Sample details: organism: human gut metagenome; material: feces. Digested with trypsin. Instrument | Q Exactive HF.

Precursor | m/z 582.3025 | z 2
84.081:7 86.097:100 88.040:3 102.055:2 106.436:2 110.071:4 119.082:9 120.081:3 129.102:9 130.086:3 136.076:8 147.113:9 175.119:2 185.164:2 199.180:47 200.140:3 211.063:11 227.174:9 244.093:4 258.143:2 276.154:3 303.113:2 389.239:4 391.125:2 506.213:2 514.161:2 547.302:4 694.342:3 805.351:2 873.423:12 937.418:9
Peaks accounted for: imm(K-NH3) (84.081) | imm(L/I) (86.097) | imm(E) (102.055) | y1-H2O (129.102) | y1-NH3 (130.086) | y1 (147.113) | a2 (199.180) | b2 (227.174) | int. NE (244.093) | y2-H2O (258.143) | y2 (276.154) | y3 (389.239) | int. NEM(ox) (391.125) | y5 (547.302) | y6 (694.342) | y8-CH4SO (873.423) | y8 (937.418)
What it could be: {"IINEM(ox)SAIEK": "secure, 99%"}
Modifications: oxidation on M5
Molecular formula: C49H86N12O18S
Theoretical neutral mass: 1162.5904 Da
Error: +0.1 ppm
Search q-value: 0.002
Measured neutral mass: 1162.590 Da